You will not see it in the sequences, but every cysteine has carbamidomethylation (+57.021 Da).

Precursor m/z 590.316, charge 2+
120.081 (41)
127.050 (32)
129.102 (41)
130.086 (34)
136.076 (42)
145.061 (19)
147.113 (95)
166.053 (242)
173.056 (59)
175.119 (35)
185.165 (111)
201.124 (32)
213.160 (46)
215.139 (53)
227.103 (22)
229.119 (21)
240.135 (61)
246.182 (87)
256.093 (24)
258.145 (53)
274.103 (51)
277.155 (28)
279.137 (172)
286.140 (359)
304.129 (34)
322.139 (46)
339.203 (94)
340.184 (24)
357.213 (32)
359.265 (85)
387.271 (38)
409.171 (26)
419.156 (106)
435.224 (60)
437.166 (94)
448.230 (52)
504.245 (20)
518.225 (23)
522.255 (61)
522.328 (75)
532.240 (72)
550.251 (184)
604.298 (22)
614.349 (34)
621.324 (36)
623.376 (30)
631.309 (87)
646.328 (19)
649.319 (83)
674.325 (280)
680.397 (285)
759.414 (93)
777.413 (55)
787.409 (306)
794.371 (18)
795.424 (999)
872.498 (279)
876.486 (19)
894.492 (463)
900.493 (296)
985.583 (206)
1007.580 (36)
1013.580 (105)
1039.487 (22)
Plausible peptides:
1. GDLVDGTYLVK - 99%
Formula: C53H86N12O18 | Share of listed intensity explained: 51% | Bond coverage: 9 of 10 | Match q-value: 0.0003
Explained peaks: 129.102 [y1-H2O], 130.086 [y1-NH3], 136.076 [immonium Y], 145.061 [a2], 147.113 [y1], 173.056 [b2], 185.165 [int LV-CO], 201.124 [int DL-CO], 213.160 [int LV], 229.119 [int DL], 246.182 [y2], 256.093 [int DGT-H2O], 258.145 [a3], 274.103 [int DGT], 277.155 [int YL], 286.140 [b3], 304.129 [int GTY-H2O], 322.139 [int GTY], 359.265 [y3], 435.224 [int GTYL], 437.166 [int DGTY], 522.328 [y4], 623.376 [y5], 680.397 [y6], 777.413 [y7-H2O], 795.424 [y7], 876.486 [y8-H2O], 894.492 [y8], 1007.580 [y9]

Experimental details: The protease used was trypsin. Instrument | Orbitrap Exploris 480.